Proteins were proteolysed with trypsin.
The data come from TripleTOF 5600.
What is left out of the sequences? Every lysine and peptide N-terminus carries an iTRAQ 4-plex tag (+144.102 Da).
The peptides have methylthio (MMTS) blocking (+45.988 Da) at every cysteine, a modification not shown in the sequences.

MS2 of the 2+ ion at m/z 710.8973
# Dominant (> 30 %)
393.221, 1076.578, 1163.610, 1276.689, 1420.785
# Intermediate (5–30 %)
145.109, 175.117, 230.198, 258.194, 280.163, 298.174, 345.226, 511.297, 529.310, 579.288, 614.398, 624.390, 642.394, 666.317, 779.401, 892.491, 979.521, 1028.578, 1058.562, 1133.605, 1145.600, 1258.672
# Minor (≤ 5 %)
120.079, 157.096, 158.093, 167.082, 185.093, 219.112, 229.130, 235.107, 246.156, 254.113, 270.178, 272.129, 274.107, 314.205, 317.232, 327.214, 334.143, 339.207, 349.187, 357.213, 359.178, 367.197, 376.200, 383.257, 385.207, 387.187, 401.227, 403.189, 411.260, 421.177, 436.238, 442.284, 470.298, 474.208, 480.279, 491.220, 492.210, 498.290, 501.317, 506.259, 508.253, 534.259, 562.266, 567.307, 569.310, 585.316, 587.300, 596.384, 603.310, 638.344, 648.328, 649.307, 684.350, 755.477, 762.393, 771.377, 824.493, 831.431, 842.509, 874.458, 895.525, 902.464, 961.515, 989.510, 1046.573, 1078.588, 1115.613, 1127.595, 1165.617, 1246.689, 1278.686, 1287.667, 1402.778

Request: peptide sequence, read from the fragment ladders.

From precursor m/z 710.8973 and charge 2+, the neutral mass comes to 1419.780 Da.

Starting from water plus a proton (19.018), the y series reads from the C-terminus:
y1 175.117: +156.099 = R
y2 246.156: +71.039 = A
y3 393.221: +147.065 = F
y4 508.253: +115.032 = D
y5 579.288: +71.035 = A
y6 666.317: +87.029 = S
y7 779.401: +113.084 = L/I
y8 892.491: +113.090 = L/I
y9 979.521: +87.030 = S
y10 1076.578: +97.057 = P
y11 1163.610: +87.032 = S
From the last y ion up to MH+: 257.18 = L/I with the terminal +144.10

Series: b; read from: N-terminus; start: a proton (1.007):
b1 258.194: +257.187 = L/I with the terminal +144.10
b2 345.226: +87.032 = S
b3 442.284: +97.058 = P
b4 529.310: +87.026 = S
b5 642.394: +113.084 = L/I
b6 755.477: +113.083 = L/I
b7 842.509: +87.032 = S
b? 1028.578: +186.069 = maybe W, or A + D, or E + G; order not shown
b? 1246.689: +218.111 = maybe A + F; order not shown
MH+ minus water minus the last b ion: 156.09 = R

The sequence assigned to this spectrum is ISPSILSADFAR, and its computed mass is 1419.784 Da. The masses do not tell L from I, so that choice is not read from the ladders.

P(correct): 0.99
Ion assignments: 175.117 is y1; 246.156 is y2; 393.221 is y3; 508.253 is y4; 579.288 is y5; 666.317 is y6; 779.401 is y7; 892.491 is y8; 979.521 is y9; 1076.578 is y10; 1163.610 is y11; 258.194 is b1; 345.226 is b2; 442.284 is b3; 529.310 is b4; 642.394 is b5; 755.477 is b6; 842.509 is b7; 1028.578 is b9; 1246.689 is b11; 158.093 is y1-NH3; 229.130 is y2-NH3; 376.200 is y3-NH3; 491.220 is y4-NH3; 562.266 is y5-NH3; 961.515 is y9-H2O; 1058.562 is y10-H2O; 1145.600 is y11-H2O; 327.214 is b2-H2O; 511.297 is b4-H2O; 624.390 is b5-H2O; 824.493 is b7-H2O; 895.525 is b8-H2O; 230.198 is a1; 317.232 is a2; 501.317 is a4; 614.398 is a5; 1420.785 is precursor; 157.096 is int. SP-CO; 167.082 is int. SP-H2O; 185.093 is int. SP; 219.112 is int. FA; 280.163 is int. PSI-H2O; 298.174 is int. PSI; 385.207 is int. SPSI; 387.187 is int. LSAD; 411.260 is int. PSIL; 498.290 is int. PSILS; 120.079 is imm F; 145.109 is cleaved tag